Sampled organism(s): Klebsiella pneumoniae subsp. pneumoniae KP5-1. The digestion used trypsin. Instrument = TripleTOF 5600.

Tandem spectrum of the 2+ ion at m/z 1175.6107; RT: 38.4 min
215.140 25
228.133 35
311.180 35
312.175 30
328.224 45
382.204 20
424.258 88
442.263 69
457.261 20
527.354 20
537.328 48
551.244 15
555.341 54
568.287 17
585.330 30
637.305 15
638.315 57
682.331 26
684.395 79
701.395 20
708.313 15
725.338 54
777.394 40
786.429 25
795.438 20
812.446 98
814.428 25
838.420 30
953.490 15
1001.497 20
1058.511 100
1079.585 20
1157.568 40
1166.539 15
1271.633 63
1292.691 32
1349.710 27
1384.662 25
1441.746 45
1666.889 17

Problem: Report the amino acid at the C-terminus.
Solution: It is lysine (K).

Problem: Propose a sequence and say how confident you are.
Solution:
* NITLLEQPGLNVGYLSFNTEK	high, 99%

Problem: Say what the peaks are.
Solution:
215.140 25 IT internal
228.133 35 b2
311.180 35 b3-18
312.175 30 ?
328.224 45 ITL internal
382.204 20 PGLN internal
424.258 88 b4-18
442.263 69 b4
457.261 20 TLLE internal
527.354 20 a5
537.328 48 b5-18
551.244 15 ?
555.341 54 b5
568.287 17 ?
585.330 30 ?
637.305 15 ?
638.315 57 y5
682.331 26 ?
684.395 79 b6
701.395 20 ?
708.313 15 y6-17
725.338 54 y6
777.394 40 ?
786.429 25 ?
795.438 20 b7-17
812.446 98 b7
814.428 25 ?
838.420 30 y7
953.490 15 ?
1001.497 20 y8
1058.511 100 y9
1079.585 20 b10
1157.568 40 y10
1166.539 15 ?
1271.633 63 y11
1292.691 32 b12
1349.710 27 b13
1384.662 25 y12
1441.746 45 y13
1666.889 17 y15

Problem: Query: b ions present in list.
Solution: b2, b4, b5, b6, b7, b10, b12 and b13.

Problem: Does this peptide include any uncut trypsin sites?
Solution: Missed sites: 0.